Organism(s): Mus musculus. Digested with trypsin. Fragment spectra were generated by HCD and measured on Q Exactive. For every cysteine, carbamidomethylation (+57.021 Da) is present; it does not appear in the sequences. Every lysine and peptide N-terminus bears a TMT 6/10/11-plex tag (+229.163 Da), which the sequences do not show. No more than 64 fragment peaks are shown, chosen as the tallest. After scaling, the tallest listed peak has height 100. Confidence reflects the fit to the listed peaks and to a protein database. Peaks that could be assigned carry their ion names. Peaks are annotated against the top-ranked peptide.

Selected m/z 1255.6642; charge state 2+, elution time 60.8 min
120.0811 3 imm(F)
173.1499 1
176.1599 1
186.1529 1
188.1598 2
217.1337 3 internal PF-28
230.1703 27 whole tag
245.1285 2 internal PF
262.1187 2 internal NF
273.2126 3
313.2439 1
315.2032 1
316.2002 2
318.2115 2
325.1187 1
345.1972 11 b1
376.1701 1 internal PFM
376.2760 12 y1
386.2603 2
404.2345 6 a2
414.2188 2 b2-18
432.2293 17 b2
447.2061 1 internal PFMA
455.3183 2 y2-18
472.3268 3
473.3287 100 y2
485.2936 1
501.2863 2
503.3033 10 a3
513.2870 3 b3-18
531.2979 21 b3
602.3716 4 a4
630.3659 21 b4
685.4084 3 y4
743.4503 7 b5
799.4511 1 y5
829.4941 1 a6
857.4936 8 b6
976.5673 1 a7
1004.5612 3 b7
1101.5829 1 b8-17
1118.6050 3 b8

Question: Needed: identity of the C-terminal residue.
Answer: K, that is, lysine.

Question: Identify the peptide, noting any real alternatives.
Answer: DSVVLNFNPFMAFNPDPK
Confidence in the match: 99%

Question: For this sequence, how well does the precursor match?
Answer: The theoretical m/z is 1255.6613, which gives an error of +2.3 ppm.

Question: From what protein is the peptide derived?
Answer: Carnitine O-palmitoyltransferase 2, mitochondrial (Cpt2, P52825), residues 125 to 142.

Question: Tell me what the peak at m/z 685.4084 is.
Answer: The peak at m/z 685.4084 is assigned to y4, which represents the last 4 residues (PDPK), charge 1+.